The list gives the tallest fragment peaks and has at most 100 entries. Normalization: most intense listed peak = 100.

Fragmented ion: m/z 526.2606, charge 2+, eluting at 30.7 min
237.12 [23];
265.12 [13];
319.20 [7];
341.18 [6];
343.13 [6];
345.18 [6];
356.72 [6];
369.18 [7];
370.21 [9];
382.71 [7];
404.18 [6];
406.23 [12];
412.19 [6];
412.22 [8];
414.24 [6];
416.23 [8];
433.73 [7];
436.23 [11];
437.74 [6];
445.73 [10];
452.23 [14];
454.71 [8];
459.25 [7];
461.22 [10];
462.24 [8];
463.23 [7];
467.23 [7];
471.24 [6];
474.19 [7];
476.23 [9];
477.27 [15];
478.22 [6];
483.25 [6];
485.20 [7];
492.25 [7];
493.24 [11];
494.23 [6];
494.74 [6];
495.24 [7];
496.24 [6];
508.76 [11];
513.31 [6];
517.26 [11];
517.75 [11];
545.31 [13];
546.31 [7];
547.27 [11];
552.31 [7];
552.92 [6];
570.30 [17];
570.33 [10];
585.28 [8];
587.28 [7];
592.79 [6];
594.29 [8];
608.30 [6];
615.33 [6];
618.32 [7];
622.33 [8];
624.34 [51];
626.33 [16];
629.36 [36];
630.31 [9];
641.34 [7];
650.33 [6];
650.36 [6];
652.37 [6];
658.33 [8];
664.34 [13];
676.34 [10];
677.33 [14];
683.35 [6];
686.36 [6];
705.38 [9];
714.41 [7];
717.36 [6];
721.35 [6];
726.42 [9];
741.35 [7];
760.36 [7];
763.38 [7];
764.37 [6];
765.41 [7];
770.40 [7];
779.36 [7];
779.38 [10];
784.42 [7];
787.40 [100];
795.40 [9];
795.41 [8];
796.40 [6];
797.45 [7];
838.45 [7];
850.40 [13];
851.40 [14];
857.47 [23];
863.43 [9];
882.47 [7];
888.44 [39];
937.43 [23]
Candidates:
  YTYFASTAK | confident, 99%
Precursor mass error: +4.2 ppm; Explained intensity: 28%; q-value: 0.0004; Observed mass: 1050.507 Da
Explained peaks: 319.20 = y(3) +TAK, 406.23 = y(4) +S, 477.27 = y(5) +A, 624.34 = y(6) +F, 787.40 = y(7) +Y, 888.44 = y(8) +T, 265.12 = b(2) +YT, 459.25 = y(5)-H2O, 237.12 = a(2), 517.26 = precursor-H2O(2+), 517.75 = precursor-NH3(2+), 412.19 = int. TYF

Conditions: The sample was taken from Phocaeicola dorei CL02T00C15. Conditions of this sample: strain: CL02T00C15; medium: SAB+ broth. Enzyme used for proteolysis: trypsin. MS instrument: timsTOF Pro.